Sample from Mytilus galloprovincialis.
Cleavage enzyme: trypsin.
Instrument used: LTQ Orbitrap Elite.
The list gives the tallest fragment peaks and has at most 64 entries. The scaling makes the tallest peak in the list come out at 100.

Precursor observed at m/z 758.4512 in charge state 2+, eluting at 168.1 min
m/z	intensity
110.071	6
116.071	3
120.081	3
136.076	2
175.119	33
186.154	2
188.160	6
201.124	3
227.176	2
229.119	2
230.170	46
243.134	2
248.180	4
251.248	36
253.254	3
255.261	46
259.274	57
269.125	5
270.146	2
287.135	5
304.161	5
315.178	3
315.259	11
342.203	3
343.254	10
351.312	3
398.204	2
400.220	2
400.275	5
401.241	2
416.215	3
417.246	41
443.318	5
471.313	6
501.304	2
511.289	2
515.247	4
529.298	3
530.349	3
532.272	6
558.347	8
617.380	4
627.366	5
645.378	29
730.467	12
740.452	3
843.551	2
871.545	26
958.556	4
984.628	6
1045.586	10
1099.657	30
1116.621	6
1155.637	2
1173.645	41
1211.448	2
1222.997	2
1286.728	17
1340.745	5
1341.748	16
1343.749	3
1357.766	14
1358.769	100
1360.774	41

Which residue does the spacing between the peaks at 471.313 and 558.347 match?
The observed gap, 87.034, agrees with the residue mass of serine (S), 87.032.

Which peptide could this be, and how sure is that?
[+229.1629]-LGASSLLIDIER
Probability: 0.99

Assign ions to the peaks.
175.119 [y1], 230.170 [tag ion], 287.135 [y2-NH3], 304.161 [y2], 315.259 [a1], 342.203 [int LID], 343.254 [b1], 400.220 [y3-NH3], 400.275 [b2], 401.241 [int SSLL], 417.246 [y3], 443.318 [a3], 471.313 [b3], 515.247 [y4-NH3], 530.349 [a4], 532.272 [y4], 558.347 [b4], 617.380 [a5], 627.366 [b5-H2O], 645.378 [b5], 740.452 [b6-H2O], 843.551 [a7], 871.545 [b7], 958.556 [y8], 984.628 [b8], 1045.586 [y9], 1099.657 [b9], 1116.621 [y10], 1155.637 [y11-H2O], 1173.645 [y11]

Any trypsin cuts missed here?
None.

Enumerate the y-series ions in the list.
y1, y2, y3, y4, y8, y9, y10 and y11.

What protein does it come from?
Deoxyribose-phosphate aldolase (MGAL_10B078302, A0A8B6D0R4), residues 299 to 310.

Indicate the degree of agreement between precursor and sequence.
+0.5 ppm, based on a calculated m/z of 758.4508.